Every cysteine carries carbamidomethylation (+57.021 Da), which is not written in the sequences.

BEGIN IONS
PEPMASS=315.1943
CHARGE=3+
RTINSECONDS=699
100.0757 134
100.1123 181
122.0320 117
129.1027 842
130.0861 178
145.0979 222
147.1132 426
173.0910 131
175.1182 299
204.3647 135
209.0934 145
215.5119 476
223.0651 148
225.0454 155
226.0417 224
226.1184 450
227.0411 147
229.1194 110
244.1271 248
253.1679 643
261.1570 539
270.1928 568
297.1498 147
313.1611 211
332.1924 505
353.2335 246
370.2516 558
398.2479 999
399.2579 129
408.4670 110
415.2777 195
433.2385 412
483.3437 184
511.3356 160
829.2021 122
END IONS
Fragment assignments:
ion	m/z
b3	398.2479
y1-H2O	129.1027
b2-NH3	253.1679
b2	270.1928
a3	370.2516
y2	261.1570
y3	332.1924
y1	147.1132
y4	433.2385
y2-NH3	244.1271
int. TA-CO	145.0979
a4	483.3437
y1-NH3	130.0861
b4	511.3356
int. TA	173.0910
Best hit: IRQITANK
Confidence: firm, 99%
PTMs: none
Monoisotopic mass: 942.5611 Da
Intensity explained: 63%
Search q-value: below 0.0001
Protein: Dihydrolipoyllysine-residue acetyltransferase component of pyruvate dehydrogenase complex (dlaT, P9WIS7)
Protein positions: 324-331
Protein's organism: Mycobacterium tuberculosis
Observed mass: 942.561 Da
Residues the ladder does not order: I1-R2

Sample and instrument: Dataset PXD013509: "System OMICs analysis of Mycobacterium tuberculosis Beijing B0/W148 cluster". The sample analysed here came from Mycobacterium tuberculosis. Experimental condition: material: cells; medium: Middlebrook 7H9 with OADC; extract: whole-cell lysate, in-gel trypsin digest. The peptides come from proteins digested with trypsin. Measurements were performed with Q Exactive as the instrument.